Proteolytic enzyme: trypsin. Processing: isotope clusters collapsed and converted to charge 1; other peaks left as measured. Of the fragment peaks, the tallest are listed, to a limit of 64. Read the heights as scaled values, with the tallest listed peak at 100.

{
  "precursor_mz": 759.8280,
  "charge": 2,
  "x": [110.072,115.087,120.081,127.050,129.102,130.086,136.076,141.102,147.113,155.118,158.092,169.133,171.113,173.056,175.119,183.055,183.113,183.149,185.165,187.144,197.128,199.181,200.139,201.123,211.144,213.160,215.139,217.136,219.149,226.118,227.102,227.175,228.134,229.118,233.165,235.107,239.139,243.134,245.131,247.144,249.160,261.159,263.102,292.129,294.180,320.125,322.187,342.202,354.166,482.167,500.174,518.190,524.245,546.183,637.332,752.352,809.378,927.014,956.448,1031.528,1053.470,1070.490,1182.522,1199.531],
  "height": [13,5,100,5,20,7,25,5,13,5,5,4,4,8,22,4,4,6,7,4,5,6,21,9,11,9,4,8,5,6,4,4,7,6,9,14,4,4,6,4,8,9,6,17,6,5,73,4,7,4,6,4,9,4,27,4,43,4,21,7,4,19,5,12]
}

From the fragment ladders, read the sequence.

A precursor at m/z 759.8280 with charge 2+ means a neutral mass of 1517.641 Da.

We read the y series from the C-terminus, starting from water plus a proton (19.018):
y1 175.119: +156.101 = R
y2 322.187: +147.068 = F
y4 524.245: +202.058 = possibly A + M, or D + S (order not shown)
y5 637.332: +113.087 = L/I
y6 752.352: +115.020 = D
y7 809.378: +57.026 = G
y8 956.448: +147.070 = F
y9 1070.490: +114.042 = N
y10 1199.531: +129.041 = E
Spacing between the final y ion and MH+: 319.12 = a stretch that the mass alone does not identify

The b series goes from the N-terminus, and its starting value is a proton (1.007):
b2 173.056: +172.049 = possibly D + G (order not shown)
b3 320.125: +147.069 = F

Combined: (172.049 Da)FENFGDL(202.058 Da)FR. These steps give only the mass of each gap. Read L as L or I.

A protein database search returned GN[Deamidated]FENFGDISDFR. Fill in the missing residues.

GN[Deamidated] weighs 172.048, for the gap of 172.049.
SD weighs 202.059, for the gap of 202.058.
Whole peptide: calculated 1517.642 Da, measured 1517.641.

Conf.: 98%
Interpreted peaks: imm F (120.081) | y2 (322.187) | y7 (809.378) | y5 (637.332) | y1 (175.119) | y8 (956.448) | y9 (1070.490) | a3 (292.129) | internal-N[Deamidated]F-CO (235.107) | y10 (1199.531) | internal-IS (201.123) | y4 (524.245) | b2 (173.056) | internal-N[Deamidated]F (263.102) | internal-DI (229.118) | b3 (320.125) | y1-NH3 (158.092) | internal-IS-H2O (183.113) | y9-NH3 (1053.470) | y6 (752.352) | b5-NH3 (546.183)